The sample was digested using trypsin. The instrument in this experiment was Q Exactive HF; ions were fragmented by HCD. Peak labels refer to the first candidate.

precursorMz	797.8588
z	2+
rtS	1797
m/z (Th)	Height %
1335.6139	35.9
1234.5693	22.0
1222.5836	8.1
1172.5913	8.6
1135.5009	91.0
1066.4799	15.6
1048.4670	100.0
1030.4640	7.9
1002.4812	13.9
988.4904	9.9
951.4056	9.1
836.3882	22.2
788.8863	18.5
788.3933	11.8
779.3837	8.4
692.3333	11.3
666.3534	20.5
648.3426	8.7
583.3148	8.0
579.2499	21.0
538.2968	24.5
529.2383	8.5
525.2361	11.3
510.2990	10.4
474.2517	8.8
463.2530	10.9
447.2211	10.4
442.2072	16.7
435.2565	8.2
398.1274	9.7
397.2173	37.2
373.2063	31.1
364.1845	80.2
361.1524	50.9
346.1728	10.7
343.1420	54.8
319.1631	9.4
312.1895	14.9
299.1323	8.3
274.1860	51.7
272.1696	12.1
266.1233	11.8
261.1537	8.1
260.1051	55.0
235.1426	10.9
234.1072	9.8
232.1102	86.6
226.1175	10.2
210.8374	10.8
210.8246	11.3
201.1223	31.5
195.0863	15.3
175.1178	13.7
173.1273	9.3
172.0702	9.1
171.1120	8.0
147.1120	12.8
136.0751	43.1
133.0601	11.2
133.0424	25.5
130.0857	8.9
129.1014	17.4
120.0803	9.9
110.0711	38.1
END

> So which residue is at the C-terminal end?
Lysine, K.

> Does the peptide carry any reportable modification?
Yes. Modification entry: carbamidomethylation on C1 and carbamidomethylation on C11.

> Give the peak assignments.
147.11,y1
261.15,y3
579.25,y6
692.33,y7
836.39,y9
951.41,y10
1048.47,y11
1135.50,y12
1234.57,y13
1335.61,y14
260.11,b2
361.15,b3
129.10,y1-H2O
130.09,y1-NH3
1030.46,y11-H2O
343.14,b3-H2O
442.21,b4-H2O
529.24,b5-H2O
133.04,a1
232.11,a2
173.13,int. VT-CO
201.12,int. VT

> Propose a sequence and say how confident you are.
C[Carbamidomethyl]VTVSPDGSLC[Carbamidomethyl]ASGGK
Match confidence: very high, 99%

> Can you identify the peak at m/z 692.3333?
m/z 692.3333 is labelled y7, which refers to the last 7 residues (LCASGGK), charge 1+.

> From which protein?
Small ribosomal subunit protein RACK1 (LOC116294139, A0A6P8HXZ7, Actinia tenebrosa), residues 197 to 212.